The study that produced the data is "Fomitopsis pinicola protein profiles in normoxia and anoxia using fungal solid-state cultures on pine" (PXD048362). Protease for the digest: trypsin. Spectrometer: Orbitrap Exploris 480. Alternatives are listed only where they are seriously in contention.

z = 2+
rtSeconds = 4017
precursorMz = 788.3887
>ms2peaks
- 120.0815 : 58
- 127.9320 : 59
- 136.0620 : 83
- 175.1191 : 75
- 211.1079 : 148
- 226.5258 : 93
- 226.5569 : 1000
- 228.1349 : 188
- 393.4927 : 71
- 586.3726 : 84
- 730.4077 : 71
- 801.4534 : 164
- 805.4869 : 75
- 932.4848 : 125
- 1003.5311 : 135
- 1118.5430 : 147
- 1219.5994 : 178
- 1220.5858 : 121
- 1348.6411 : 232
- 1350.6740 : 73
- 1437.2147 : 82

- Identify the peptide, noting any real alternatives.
  VQETDAMAAEELLR
Conf.: 0.99

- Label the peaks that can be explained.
  y1 (175.12), b2-NH3 (211.11), b2 (228.13), y6 (730.41), y7 (801.45), y8 (932.48), y9 (1003.53), y10 (1118.54), y11 (1219.60), y12 (1348.64)

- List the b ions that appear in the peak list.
  b2.